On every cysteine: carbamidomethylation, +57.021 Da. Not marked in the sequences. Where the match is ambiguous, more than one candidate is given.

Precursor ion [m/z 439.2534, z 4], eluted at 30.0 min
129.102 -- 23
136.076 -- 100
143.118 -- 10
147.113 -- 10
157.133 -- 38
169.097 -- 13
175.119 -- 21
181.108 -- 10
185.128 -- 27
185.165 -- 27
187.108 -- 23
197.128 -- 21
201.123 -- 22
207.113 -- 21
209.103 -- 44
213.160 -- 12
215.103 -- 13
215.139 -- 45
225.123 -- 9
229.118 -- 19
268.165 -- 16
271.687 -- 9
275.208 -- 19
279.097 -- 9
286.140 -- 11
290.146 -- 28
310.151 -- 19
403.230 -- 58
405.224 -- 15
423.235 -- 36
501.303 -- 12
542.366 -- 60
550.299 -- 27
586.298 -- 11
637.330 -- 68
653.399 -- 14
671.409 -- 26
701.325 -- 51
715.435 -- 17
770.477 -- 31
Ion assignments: no assignments
Likeliest peptide: unassigned

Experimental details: Sample details: organism: SEM1b microbial consortium (Ruminiclostridium thermocellum, Coprothermobacter proteolyticus, Methanothermobacter thermautotrophicus and others); material: cells from culture; medium: spruce cellulose medium; time: 23 h. Proteolysis was carried out with trypsin. Note that the data were acquired on Q Exactive with HCD fragmentation.